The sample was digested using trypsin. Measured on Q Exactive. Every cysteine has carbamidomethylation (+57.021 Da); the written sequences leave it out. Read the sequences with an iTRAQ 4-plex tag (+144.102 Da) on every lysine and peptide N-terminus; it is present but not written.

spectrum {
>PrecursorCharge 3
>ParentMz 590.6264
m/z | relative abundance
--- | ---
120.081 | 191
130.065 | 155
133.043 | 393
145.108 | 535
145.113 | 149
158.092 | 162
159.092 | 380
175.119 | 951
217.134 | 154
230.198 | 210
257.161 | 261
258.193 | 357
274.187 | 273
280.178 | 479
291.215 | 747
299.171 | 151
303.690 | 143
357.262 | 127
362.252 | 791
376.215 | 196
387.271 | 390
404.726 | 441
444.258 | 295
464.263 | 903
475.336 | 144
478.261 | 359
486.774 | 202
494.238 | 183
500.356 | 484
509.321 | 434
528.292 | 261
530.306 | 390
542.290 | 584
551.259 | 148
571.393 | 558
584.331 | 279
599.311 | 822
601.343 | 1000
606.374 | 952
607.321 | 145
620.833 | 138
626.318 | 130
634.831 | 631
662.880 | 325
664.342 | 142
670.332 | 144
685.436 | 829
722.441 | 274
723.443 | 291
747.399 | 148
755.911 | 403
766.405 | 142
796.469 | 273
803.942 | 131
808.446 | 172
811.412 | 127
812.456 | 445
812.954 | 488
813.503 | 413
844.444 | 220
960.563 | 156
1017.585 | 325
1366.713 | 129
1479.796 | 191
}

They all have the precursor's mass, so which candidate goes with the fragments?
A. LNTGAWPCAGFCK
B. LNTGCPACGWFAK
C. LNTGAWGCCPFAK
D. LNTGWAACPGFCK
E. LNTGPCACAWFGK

LNTGAWGCCPFAK, listed as C. The b and y ion matches total 4 for A, 5 for B, 10 for C, 3 for D and 3 for E.

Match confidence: 0.99
Explained peaks: 120.081 imm(F), 133.043 imm(C(cam)), 145.108 cleaved tag, 159.092 imm(W), 230.198 a1, 258.193 b1, 274.187 y1-NH3, 291.215 y1, 303.690 y4^2, 362.252 y2, 509.321 y3, 530.306 b4, 601.343 b5, 606.374 y4, 766.405 y5, 844.444 b7